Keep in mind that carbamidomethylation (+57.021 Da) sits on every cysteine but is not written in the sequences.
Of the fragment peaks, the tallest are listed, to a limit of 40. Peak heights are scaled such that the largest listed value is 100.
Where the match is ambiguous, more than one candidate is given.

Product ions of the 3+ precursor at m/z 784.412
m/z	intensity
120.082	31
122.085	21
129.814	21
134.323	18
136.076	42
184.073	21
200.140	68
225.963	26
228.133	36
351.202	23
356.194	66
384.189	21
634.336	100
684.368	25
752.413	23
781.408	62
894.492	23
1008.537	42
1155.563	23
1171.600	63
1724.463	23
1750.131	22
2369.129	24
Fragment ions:
m/z 351.202: y3 +FGK
m/z 634.336: y5 +PW
m/z 894.492: y7 +LF
m/z 1008.537: y8 +N
m/z 1171.600: y9 +Y
m/z 228.133: b2 +NI
m/z 356.194: b3 +Q
m/z 684.368: b7
m/z 781.408: b8 +P
m/z 200.140: a2
m/z 384.189: internal PSAQ
m/z 120.082: imm F
m/z 136.076: imm Y
Ranking:
1) NIQIAGSPSAQIYNLFPWFGK | 0.90
Formula: C112H163N27O29
Calculated mass: 2350.2110 Da
Intensity explained: 73%
Backbone bonds with an ion: 9 of 20
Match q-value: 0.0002
Measured neutral mass: 2350.214 Da
Order taken from the database: N1-I2, I4-S7, S9-I12, L15-F16, P17-W18, F19-K21

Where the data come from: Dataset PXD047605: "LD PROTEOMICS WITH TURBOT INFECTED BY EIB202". Species: Scophthalmus maximus. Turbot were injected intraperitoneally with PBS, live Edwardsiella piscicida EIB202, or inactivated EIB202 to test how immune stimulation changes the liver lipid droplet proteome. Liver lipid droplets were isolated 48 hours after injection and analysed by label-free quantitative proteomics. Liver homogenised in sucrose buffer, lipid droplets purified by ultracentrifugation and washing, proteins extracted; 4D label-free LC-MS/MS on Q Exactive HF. Sample conditions: material: liver lipid droplets; time: 48 hours post-injection; treatment: PBS injection (control). Protease used: trypsin. The instrument was Q Exactive HF, and the fragmentation method was HCD.